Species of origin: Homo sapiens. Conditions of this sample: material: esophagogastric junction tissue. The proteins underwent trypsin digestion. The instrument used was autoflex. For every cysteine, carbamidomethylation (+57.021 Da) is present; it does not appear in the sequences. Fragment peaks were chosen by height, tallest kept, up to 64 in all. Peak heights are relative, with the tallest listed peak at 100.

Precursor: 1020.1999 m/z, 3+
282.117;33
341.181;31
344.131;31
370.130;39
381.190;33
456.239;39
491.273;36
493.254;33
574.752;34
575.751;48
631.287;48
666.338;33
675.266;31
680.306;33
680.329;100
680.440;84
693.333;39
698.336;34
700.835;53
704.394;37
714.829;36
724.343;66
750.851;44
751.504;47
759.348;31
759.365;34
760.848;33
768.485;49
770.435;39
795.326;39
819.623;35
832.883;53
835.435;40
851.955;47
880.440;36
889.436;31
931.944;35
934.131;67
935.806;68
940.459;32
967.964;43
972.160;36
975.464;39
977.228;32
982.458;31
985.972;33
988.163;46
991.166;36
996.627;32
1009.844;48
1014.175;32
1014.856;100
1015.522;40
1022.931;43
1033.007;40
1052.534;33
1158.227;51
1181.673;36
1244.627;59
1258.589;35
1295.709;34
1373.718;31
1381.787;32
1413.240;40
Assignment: PHCGEAGSITHLVSAFLTADNISHGLLLK
Estimated confidence: medium, 75%
Ion assignments: internal SHG 282.117, b13^2 680.329, y6 680.440, b14-H2O^2 714.829, b15^2 759.365, b16^2 832.883, b17-H2O^2 880.440, b17^2 889.436, b19^2 975.464, p-H2O^3 1014.175, b20^2 1033.007, b24^2 1258.589, y25-NH3^2 1295.709